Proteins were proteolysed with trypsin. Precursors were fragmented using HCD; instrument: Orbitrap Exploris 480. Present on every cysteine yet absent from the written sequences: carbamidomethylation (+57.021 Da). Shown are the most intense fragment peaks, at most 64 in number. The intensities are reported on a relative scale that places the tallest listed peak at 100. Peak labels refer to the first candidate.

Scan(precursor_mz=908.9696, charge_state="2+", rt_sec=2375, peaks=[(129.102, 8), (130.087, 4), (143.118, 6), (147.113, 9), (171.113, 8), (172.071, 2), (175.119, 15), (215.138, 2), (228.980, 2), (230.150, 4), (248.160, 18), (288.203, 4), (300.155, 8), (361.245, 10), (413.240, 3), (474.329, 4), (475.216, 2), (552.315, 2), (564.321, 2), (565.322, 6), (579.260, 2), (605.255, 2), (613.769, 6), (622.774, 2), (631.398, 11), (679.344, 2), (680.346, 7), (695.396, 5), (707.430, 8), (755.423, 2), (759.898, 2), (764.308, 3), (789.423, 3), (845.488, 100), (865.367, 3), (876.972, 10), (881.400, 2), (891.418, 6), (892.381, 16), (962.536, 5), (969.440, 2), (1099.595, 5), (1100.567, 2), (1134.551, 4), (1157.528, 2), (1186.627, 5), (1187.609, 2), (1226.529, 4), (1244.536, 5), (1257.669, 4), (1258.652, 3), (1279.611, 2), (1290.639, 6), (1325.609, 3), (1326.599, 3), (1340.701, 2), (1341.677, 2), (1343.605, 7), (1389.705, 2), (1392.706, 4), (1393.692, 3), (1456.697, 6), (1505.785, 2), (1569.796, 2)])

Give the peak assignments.
129.102 [y1-H2O] | 130.087 [y1-NH3] | 143.118 [a2] | 147.113 [y1] | 171.113 [b2] | 230.150 [y2-H2O] | 248.160 [y2] | 300.155 [b3] | 361.245 [y3] | 413.240 [b4] | 474.329 [y4] | 579.260 [b11 2+] | 613.769 [b12-H2O 2+] | 622.774 [b12 2+] | 876.972 [p-CH4SO 2+] | 962.536 [y9] | 969.440 [b9] | 1099.595 [y10] | 1186.627 [y11] | 1226.529 [b12-H2O] | 1244.536 [b12] | 1257.669 [y12] | 1279.611 [b13-CH4SO] | 1325.609 [b13-H2O] | 1340.701 [y13-CH4SO] | 1343.605 [b13] | 1456.697 [b14] | 1505.785 [b15-CH4SO]

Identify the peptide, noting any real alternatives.
AVELM(ox)ASHNMGSVIITK
Confidence: 99%